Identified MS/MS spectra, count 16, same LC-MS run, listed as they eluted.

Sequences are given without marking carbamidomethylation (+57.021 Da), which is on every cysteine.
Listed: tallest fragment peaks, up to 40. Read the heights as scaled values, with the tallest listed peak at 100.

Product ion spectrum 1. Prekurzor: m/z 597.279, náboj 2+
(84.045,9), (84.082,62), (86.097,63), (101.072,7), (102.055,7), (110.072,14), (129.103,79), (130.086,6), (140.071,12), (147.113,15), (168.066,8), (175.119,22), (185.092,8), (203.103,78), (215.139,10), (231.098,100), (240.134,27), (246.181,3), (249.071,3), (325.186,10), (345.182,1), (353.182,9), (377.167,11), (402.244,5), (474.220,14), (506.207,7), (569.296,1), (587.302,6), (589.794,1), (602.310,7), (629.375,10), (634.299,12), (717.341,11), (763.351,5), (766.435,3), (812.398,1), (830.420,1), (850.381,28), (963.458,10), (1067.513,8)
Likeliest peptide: TEISEKEKDD
Confidence: 0.99
PTMs: none
Backbone bonds with an ion: 7 of 9
Annotated peaks: {"231.098": "b2", "203.103": "a2", "86.097": "imm(L/I)", "84.082": "imm(K-NH3)", "850.381": "y7", "474.220": "SEKE internal", "634.299": "y5", "377.167": "y3", "963.458": "y8", "84.045": "imm(E-H2O)", "506.207": "y4", "102.055": "imm(E)", "763.351": "y6", "249.071": "y2"}

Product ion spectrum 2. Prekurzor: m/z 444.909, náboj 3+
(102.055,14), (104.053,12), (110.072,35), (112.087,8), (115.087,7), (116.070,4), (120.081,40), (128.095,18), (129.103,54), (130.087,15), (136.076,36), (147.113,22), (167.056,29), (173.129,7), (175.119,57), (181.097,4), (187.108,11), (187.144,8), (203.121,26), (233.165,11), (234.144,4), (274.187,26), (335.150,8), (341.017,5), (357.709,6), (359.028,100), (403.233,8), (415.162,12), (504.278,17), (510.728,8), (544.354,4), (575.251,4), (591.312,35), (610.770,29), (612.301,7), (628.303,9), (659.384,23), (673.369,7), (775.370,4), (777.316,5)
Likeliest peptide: KKEENLSTEVR
Confidence: 0.99
PTMs: none
Backbone bonds with an ion: 6 of 10
Annotated peaks: {"175.119": "y1", "129.103": "b2^2", "591.312": "y5", "274.187": "y2", "504.278": "y4", "102.055": "imm(E)", "112.087": "imm(R-NH3)", "403.233": "y3", "612.301": "b5-NH3"}

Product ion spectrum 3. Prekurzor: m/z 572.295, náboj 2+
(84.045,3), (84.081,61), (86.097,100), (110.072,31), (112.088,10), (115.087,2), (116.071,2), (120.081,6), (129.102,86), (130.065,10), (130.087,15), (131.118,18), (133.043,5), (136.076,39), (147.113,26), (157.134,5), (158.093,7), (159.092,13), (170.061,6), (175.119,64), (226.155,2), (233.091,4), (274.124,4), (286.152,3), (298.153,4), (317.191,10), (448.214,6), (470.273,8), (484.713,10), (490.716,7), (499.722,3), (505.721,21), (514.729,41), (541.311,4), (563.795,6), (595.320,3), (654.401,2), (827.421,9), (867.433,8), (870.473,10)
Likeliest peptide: ICTDIAHSVK
Confidence: 0.99
PTMs: only the fixed ones
Backbone bonds with an ion: 5 of 9
Annotated peaks: {"86.097": "imm(L/I)", "129.102": "y1-H2O", "84.081": "imm(K-NH3)", "110.072": "imm(H)", "147.113": "y1", "130.087": "y1-NH3", "870.473": "y8", "470.273": "y4", "133.043": "imm(C(cam))", "541.311": "y5", "274.124": "b2", "654.401": "y6"}

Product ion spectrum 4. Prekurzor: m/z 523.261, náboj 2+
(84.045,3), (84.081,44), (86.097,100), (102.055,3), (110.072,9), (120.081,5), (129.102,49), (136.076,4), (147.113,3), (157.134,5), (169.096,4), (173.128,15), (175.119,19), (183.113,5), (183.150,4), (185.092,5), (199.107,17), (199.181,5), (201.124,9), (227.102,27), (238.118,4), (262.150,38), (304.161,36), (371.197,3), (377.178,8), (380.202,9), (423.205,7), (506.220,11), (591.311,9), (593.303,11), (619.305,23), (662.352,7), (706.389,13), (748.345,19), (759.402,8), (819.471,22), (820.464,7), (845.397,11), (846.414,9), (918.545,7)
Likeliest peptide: LSPEISDER
Confidence: 0.99
PTMs: none
Backbone bonds with an ion: 6 of 8
Annotated peaks: {"86.097": "imm(L/I)", "304.161": "y2", "227.102": "PE internal", "619.305": "y5", "748.345": "y6", "175.119": "y1", "199.107": "PE-CO internal", "173.128": "a2", "845.397": "y7", "506.220": "y4", "201.124": "b2", "423.205": "y7^2", "183.113": "b2-H2O", "185.092": "SP internal", "84.045": "imm(E-H2O)", "102.055": "imm(E)"}

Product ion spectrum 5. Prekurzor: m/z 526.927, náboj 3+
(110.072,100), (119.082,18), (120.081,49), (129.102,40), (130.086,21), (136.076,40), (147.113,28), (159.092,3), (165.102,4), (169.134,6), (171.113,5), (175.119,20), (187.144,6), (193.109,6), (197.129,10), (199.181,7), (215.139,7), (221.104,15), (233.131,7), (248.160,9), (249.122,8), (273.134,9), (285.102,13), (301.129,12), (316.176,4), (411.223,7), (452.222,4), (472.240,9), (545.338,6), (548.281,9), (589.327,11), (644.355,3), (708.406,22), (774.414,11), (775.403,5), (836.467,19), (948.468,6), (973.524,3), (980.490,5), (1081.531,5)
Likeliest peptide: TCGLSSHQYTGVIR
Confidence: 0.90
PTMs: only the fixed ones
Backbone bonds with an ion: 5 of 13
Annotated peaks: {"110.072": "imm(H)", "136.076": "imm(Y)", "708.406": "y6", "175.119": "y1", "836.467": "y7", "545.338": "y5", "973.524": "y8"}

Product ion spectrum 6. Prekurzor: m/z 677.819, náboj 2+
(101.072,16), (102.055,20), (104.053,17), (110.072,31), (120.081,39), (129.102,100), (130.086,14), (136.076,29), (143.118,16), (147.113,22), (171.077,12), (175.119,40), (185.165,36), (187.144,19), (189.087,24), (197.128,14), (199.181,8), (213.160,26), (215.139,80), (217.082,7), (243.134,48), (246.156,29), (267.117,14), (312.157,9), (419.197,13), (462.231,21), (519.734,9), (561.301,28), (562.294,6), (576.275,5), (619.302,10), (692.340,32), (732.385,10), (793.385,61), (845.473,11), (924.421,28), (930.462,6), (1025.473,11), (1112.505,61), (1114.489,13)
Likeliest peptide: LESTMTMVSEAR
Confidence: 0.99
PTMs: none
Backbone bonds with an ion: 9 of 11
Annotated peaks: {"215.139": "a2", "793.385": "y7", "1112.505": "y10", "243.134": "b2", "175.119": "y1", "692.340": "y6", "246.156": "y2", "561.301": "y5", "924.421": "y8", "189.087": "ST internal", "462.231": "y4", "102.055": "imm(E)", "104.053": "imm(M)", "419.197": "TMVS internal", "171.077": "ST-H2O internal", "1025.473": "y9", "312.157": "b3-H2O", "217.082": "ES internal"}

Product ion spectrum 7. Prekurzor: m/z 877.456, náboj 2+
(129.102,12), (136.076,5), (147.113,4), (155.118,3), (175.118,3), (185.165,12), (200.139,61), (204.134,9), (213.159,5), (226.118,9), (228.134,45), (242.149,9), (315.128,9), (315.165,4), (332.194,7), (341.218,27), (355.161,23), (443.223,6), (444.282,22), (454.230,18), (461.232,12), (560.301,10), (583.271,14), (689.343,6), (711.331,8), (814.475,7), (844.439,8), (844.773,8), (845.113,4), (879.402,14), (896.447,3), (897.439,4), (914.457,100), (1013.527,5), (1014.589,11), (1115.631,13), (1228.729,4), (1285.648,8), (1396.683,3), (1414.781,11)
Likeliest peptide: NLIQGNTVPQEVEQGK
Confidence: 0.99
PTMs: none
Backbone bonds with an ion: 11 of 15
Annotated peaks: {"914.457": "y8", "200.139": "a2", "228.134": "b2", "341.218": "b3", "355.161": "PQE internal", "454.230": "VPQE internal", "583.271": "PQEVE internal", "129.102": "y1-H2O", "461.232": "y4", "560.301": "y5", "315.128": "EQG internal", "242.149": "IQ internal", "204.134": "y2", "226.118": "PQ internal", "1285.648": "y12", "711.331": "PQEVEQ internal", "332.194": "y3", "443.223": "y4-H2O", "689.343": "y6", "1013.527": "y9", "315.165": "y3-NH3", "897.439": "y8-NH3", "147.113": "y1", "896.447": "y8-H2O", "1396.683": "y13-NH3"}

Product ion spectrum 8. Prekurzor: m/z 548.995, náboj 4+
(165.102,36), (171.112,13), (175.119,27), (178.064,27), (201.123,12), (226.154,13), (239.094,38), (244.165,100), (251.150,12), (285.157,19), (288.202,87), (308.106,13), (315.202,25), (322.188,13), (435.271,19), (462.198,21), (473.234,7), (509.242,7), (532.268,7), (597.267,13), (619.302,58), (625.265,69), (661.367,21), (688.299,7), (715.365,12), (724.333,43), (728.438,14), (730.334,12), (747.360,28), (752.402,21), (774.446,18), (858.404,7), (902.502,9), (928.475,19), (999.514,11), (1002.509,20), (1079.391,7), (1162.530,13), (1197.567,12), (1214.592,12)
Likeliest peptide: KSDMYVFCCSYSHNVAPK
Confidence: 0.90
PTMs: only the fixed ones
Backbone bonds with an ion: 8 of 17
Annotated peaks: {"244.165": "y2", "625.265": "b5", "724.333": "b6", "315.202": "y3", "462.198": "b4", "752.402": "y7", "1002.509": "y9", "285.157": "NVA internal", "1162.530": "y10", "226.154": "y2-H2O", "597.267": "a5"}

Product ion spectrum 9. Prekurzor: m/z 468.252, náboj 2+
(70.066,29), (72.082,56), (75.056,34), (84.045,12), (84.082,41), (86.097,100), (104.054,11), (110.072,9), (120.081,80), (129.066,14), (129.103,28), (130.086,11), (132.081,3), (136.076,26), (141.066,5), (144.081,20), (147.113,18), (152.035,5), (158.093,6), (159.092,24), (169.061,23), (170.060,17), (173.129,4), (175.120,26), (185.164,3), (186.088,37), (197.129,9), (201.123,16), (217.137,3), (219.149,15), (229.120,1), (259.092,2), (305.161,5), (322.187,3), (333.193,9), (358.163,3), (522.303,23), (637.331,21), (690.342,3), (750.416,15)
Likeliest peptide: GQIDSIFR
Confidence: 0.99
PTMs: none
Backbone bonds with an ion: 5 of 7
Annotated peaks: {"86.097": "imm(L/I)", "120.081": "imm(F)", "186.088": "b2", "175.120": "y1", "169.061": "b2-NH3", "522.303": "y4", "637.331": "y5", "201.123": "SI internal", "750.416": "y6", "84.045": "imm(Q-NH3)", "158.093": "a2", "305.161": "y2-NH3", "173.129": "SI-CO internal", "322.187": "y2", "229.120": "ID internal"}

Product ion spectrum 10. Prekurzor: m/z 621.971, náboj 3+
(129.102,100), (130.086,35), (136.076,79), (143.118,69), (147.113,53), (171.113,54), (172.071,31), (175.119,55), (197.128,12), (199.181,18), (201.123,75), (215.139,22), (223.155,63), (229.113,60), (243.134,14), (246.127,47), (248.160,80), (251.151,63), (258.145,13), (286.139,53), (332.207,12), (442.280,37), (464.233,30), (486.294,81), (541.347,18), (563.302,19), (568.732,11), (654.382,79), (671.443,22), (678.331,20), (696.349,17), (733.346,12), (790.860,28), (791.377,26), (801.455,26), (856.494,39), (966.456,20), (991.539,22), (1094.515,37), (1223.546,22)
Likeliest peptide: LGIDLEEGACKDVSETK
Confidence: 0.99
PTMs: only the fixed ones
Backbone bonds with an ion: 11 of 16
Annotated peaks: {"129.102": "y1-H2O", "248.160": "y2", "143.118": "a2", "171.113": "b2", "286.139": "GID internal", "147.113": "y1", "1094.515": "y10", "130.086": "y1-NH3", "464.233": "y4", "790.860": "y14^2", "1223.546": "y11", "966.456": "y8", "678.331": "y6", "563.302": "y5", "733.346": "y13^2"}

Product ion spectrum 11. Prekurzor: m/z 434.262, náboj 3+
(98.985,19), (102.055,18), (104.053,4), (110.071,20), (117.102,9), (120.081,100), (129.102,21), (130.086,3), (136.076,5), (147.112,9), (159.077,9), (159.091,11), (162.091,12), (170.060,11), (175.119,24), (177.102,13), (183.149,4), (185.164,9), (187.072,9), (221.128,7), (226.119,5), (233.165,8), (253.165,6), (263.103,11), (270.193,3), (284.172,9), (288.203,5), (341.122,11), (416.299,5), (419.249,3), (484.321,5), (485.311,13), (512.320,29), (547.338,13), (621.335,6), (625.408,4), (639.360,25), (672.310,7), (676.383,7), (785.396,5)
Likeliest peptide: LRLELEMLRK
Confidence: 0.99
PTMs: none
Backbone bonds with an ion: 6 of 9
Annotated peaks: {"512.320": "b4", "129.102": "y1-H2O", "102.055": "imm(E)", "547.338": "y4", "147.112": "y1", "676.383": "y5", "253.165": "b2-NH3", "416.299": "y3", "625.408": "b5", "104.053": "imm(M)", "270.193": "b2", "130.086": "y1-NH3"}

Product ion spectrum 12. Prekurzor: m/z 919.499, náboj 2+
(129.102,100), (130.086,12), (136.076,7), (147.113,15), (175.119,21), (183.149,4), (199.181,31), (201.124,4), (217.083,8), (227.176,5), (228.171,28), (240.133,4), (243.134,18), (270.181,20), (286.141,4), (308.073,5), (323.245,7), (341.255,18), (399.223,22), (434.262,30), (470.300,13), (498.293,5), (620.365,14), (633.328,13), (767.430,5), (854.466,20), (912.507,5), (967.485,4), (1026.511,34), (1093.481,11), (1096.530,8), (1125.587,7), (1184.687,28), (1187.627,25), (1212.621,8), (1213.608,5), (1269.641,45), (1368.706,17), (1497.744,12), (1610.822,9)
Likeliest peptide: VKIEVGSVGDSFSVSSLK
Confidence: 0.99
PTMs: none
Backbone bonds with an ion: 12 of 17
Annotated peaks: {"129.102": "y1-H2O", "1269.641": "y13", "1026.511": "y10", "434.262": "y4", "228.171": "b2", "399.223": "IEVG internal", "854.466": "y8", "341.255": "b3", "243.134": "IE internal", "1368.706": "y14", "147.113": "y1", "620.365": "y6", "470.300": "b4", "130.086": "y1-NH3", "1497.744": "y15", "1610.822": "y16", "1212.621": "y12", "1125.587": "y11", "323.245": "b3-H2O", "767.430": "y7", "286.141": "EVG internal", "201.124": "SL internal"}

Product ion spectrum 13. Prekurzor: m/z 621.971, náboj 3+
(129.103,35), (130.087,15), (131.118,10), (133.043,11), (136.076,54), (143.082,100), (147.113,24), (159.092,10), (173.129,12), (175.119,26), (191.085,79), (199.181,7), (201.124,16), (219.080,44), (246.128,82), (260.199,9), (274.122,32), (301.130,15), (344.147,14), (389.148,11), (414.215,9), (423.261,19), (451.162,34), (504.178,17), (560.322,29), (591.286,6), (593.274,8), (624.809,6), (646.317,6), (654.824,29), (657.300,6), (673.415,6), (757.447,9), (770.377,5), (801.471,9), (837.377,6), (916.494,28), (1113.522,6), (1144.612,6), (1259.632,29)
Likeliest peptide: SMICLDDIDQLHYLK
Confidence: 0.99
PTMs: only the fixed ones
Backbone bonds with an ion: 10 of 14
Annotated peaks: {"191.085": "a2", "136.076": "imm(Y)", "219.080": "b2", "129.103": "y1-H2O", "1259.632": "y10", "560.322": "y4", "916.494": "y7", "147.113": "y1", "423.261": "y3", "504.178": "CLDD internal", "130.087": "y1-NH3", "344.147": "LDD internal", "133.043": "imm(C(cam))", "389.148": "CLD internal", "414.215": "LHY internal", "260.199": "y2", "801.471": "y6", "673.415": "y5", "1144.612": "y9"}

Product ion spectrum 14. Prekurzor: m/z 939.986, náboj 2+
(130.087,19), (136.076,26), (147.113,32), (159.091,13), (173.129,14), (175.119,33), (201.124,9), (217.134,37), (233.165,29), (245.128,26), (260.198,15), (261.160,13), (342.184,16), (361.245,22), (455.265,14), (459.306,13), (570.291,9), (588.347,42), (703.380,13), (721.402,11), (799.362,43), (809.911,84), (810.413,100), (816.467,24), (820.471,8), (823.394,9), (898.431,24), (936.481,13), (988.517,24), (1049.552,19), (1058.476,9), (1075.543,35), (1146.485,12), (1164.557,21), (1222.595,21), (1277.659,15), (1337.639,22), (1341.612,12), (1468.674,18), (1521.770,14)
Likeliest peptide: LFPPFIDNDVCSLTIK
Confidence: 0.99
PTMs: only the fixed ones
Backbone bonds with an ion: 10 of 15
Annotated peaks: {"810.413": "y14^2 13C", "809.911": "y14^2", "147.113": "y1", "233.165": "a2", "361.245": "y3", "1164.557": "y10", "130.087": "y1-NH3", "342.184": "FPP internal", "1277.659": "y11", "260.198": "y2", "455.265": "b4", "1521.770": "y13", "703.380": "y6-H2O", "261.160": "b2", "721.402": "y6", "570.291": "PPFID internal", "820.471": "y7"}

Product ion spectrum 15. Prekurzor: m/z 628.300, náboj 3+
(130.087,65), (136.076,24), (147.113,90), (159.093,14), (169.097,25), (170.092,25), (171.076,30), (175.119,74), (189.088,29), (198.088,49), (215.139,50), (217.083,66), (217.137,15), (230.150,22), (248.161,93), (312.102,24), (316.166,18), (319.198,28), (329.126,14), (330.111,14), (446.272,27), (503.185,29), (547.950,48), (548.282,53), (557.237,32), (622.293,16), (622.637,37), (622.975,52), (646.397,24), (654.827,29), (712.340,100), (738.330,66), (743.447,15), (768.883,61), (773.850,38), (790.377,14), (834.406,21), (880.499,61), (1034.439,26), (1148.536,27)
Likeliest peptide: QSMLDEIERDFEAATK
Confidence: 0.90
PTMs: none
Backbone bonds with an ion: 7 of 15
Annotated peaks: {"712.340": "y12^2", "248.161": "y2", "147.113": "y1", "738.330": "b12-H2O^2", "130.087": "y1-NH3", "768.883": "y13^2", "198.088": "b2-H2O", "773.850": "b13-H2O^2", "557.237": "b5-H2O", "654.827": "y11^2", "319.198": "y3", "230.150": "y2-H2O", "834.406": "y14^2", "622.293": "precursor-H2O^3", "329.126": "b3-H2O", "330.111": "b3-NH3"}

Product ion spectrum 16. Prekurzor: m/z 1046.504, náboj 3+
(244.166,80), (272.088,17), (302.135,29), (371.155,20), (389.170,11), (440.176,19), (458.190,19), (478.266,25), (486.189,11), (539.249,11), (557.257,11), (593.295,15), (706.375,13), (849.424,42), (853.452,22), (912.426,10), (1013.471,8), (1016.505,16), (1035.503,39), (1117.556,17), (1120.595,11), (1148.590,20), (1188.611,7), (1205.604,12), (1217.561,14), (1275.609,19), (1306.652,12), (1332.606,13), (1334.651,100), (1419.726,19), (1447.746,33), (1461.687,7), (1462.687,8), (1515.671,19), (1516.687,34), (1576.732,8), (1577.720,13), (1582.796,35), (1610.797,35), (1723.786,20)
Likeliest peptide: SVDSSVINNQELKFDADSATYFLDSFPK
Confidence: 0.99
PTMs: none
Backbone bonds with an ion: 14 of 27
Annotated peaks: {"244.166": "y2", "302.135": "b3", "478.266": "y4", "853.452": "y7", "371.155": "b4-H2O", "1723.786": "y15", "458.190": "b5-H2O", "1275.609": "y11", "1117.556": "y9", "1016.505": "y8", "593.295": "y5", "706.375": "y6", "539.249": "YFLD internal", "389.170": "b4", "557.257": "b6-H2O", "1462.687": "y13 13C", "1576.732": "y14", "1461.687": "y13", "1188.611": "y10"}

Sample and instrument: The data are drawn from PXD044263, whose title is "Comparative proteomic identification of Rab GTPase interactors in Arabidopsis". In terms of species, the sample is from Arabidopsis thaliana. Sample details: strain: Col-0; material: roots; treatment: naphthyl acetic acid; dose: 5 µM; time: 3 days after treatment (17 days growth); medium: 0.3x Murashige and Skoog, 1% sucrose, liquid; extract: anti-GFP co-immunoprecipitation of crosslinked microsomes. The protease used was trypsin. Instrument for these spectra: Q Exactive.